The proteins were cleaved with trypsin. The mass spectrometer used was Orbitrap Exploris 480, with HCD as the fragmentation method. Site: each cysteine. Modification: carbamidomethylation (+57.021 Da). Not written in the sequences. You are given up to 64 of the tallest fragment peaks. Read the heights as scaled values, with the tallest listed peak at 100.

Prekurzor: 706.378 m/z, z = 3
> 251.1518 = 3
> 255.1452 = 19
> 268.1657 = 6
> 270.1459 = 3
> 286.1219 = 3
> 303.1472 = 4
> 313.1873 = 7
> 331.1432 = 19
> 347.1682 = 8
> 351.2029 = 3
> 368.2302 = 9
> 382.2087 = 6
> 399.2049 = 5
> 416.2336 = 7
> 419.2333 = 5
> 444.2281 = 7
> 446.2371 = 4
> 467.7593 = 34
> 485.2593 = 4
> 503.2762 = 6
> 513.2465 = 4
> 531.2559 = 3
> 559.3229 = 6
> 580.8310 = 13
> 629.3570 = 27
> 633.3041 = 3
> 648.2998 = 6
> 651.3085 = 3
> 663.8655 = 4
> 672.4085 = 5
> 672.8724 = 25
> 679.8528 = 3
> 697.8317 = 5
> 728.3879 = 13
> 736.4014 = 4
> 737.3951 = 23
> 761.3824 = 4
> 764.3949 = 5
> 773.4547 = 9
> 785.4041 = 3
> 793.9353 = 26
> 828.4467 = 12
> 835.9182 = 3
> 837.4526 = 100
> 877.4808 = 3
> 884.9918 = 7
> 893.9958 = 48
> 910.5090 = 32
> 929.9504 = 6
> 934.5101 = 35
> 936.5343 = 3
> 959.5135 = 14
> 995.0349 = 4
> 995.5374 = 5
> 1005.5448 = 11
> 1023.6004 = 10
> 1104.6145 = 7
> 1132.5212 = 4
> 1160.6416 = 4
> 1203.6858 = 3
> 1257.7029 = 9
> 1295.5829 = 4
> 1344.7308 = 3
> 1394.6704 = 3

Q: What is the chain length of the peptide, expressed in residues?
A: 20 residues in total.

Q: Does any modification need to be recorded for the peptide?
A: Nope.

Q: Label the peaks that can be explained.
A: 347.1682: y3 +GDR | 446.2371: y4 +V | 559.3229: y5 +L | 672.4085: y6 +L | 773.4547: y7 +T | 910.5090: y8 +H | 1023.6004: y9 +I | 1160.6416: y10 +H | 580.8310: y10^2 | 1257.7029: y11 +P | 629.3570: y11^2 | 1344.7308: y12 +S | 672.8724: y12^2 | 737.3951: y13^2 +E | 793.9353: y14^2 +L | 837.4526: y15^2 +S | 893.9958: y16^2 +L | 959.5135: y17^2 +M | 995.0349: y18^2 +A | 331.1432: b4 | 444.2281: b5 +L | 531.2559: b6 +S | 663.8655: y12-H2O^2 | 728.3879: y13-H2O^2 | 828.4467: y15-H2O^2 | 884.9918: y16-H2O^2 | 513.2465: b6-H2O | 303.1472: a4 | 416.2336: a5 | 251.1518: int. HI | 995.5374: y18^2 13C

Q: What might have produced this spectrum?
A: GAAMLSLESPHIHTLLVGDR, confident
Further peaks fit a co-eluting peptide: LLEELYSRPDAAYVVVAPPSHEVLR (4+), giving 485.2593: b4 | 934.5101: y8 | 1005.5448: y9 | 1104.6145: y10 | 1203.6858: y11